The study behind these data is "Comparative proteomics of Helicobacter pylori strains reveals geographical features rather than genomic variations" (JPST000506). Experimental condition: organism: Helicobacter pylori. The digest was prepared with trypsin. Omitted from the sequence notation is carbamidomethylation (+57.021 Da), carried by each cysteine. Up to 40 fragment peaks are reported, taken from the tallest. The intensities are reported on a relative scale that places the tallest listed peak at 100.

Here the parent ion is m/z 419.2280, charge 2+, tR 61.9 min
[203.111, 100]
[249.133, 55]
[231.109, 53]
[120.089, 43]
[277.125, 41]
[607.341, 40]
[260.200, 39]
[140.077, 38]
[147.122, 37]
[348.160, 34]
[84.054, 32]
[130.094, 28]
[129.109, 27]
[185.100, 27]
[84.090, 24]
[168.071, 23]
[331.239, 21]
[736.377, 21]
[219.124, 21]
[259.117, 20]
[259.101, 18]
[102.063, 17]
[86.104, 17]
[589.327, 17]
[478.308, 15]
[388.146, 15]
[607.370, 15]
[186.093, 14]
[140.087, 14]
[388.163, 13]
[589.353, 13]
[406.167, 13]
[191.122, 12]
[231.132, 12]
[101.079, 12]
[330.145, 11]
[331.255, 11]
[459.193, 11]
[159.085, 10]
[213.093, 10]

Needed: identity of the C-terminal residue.
Lysine, written K.

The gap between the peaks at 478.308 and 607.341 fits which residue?
The interval measures 129.033 and matches glutamate (E), residue mass 129.043.

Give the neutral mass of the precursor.
836.441 Da, calculated as (m/z − 1.00728) × 2.

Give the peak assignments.
607.341 y5, 260.200 y2, 331.239 y3, 589.327 y5-H2O, 478.308 y4, 213.093 b2-H2O

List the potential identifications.
TEEFALK
Probability: 0.99